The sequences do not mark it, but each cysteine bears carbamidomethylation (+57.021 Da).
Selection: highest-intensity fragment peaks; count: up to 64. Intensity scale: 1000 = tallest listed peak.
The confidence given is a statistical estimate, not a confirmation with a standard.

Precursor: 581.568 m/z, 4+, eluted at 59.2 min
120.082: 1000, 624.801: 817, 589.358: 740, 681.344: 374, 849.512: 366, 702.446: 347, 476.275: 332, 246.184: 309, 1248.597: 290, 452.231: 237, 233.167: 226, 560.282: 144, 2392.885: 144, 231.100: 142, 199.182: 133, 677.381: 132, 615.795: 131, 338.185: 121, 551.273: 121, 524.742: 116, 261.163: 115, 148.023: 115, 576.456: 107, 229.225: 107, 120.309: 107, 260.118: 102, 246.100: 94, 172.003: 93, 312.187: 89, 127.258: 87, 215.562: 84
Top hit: VTHNPKPTEDEILFILTEVK 99%
Calculated monoisotopic mass: 2322.2471 Da
Matched intensity: 81%
Protein: Glycerol-3-phosphate dehydrogenase (LOC113493170, A0A7E5VEY1)
Residues: 369-388
Species: Trichoplusia ni
Residues whose order the peaks leave open: V1-H3, P5-K6, P7-D10, T17-E18, V19-K20
Peak assignments:
| m/z | ion |
|---|---|
| 246.184 | y2 +VK |
| 476.275 | y4 +TE |
| 589.358 | y5 +L |
| 702.446 | y6 +I |
| 849.512 | y7 +F |
| 338.185 | b3 +VTH |
| 452.231 | b4 +N |
| 677.381 | b6 +PK |
| 560.282 | b10 2+ |
| 1248.597 | b11 +E |
| 624.801 | b11 2+ |
| 681.344 | b12 2+ +I |
| 551.273 | b10-H2O 2+ |
| 615.795 | b11-H2O 2+ |
| 231.100 | int. TE |
| 233.167 | int. LF-CO |
| 261.163 | int. LF |
| 120.082 | imm. F |

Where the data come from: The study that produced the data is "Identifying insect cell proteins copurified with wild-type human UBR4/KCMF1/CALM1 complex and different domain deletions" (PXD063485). Species of origin: Trichoplusia ni. The sample: strain: High Five cells; material: purified recombinant human UBR4/KCMF1/CALM1 complex with copurified insect proteins; extract: HisTrap affinity and size-exclusion purification. The protease here was trypsin. Fragmentation was carried out by HCD, with Orbitrap Exploris 480 as the instrument.